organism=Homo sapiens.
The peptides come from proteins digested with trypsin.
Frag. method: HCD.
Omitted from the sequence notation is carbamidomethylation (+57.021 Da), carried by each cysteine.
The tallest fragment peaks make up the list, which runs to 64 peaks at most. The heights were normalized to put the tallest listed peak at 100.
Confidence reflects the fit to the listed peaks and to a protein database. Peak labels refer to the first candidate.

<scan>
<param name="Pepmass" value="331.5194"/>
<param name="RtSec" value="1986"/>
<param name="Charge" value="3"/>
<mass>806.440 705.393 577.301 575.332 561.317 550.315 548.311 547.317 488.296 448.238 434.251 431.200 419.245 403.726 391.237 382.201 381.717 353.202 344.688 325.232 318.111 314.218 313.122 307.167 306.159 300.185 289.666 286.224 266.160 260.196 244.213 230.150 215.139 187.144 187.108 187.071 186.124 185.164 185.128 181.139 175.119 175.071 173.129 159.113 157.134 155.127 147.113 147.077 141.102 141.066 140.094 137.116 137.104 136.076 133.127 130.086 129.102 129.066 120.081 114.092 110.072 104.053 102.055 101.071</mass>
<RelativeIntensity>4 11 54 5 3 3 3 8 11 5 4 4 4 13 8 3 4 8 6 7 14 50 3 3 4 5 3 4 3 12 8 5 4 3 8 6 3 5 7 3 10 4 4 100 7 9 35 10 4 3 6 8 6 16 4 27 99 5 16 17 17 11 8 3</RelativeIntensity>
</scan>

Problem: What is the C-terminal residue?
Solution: Lysine (K)

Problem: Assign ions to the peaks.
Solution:
* 159.113 = a2
* 129.102 = y1-H2O
* 577.301 = y5
* 147.113 = y1
* 130.086 = y1-NH3
* 318.111 = internal GEM
* 403.726 = y7^2
* 260.196 = y2
* 104.053 = imm M
* 705.393 = y6
* 391.237 = y3
* 353.202 = y6^2
* 187.108 = b2
* 102.055 = imm E
* 344.688 = y6-NH3^2
* 806.440 = y7

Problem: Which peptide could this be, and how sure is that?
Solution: SVTKGEMLK (very high)

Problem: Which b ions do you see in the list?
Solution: b2.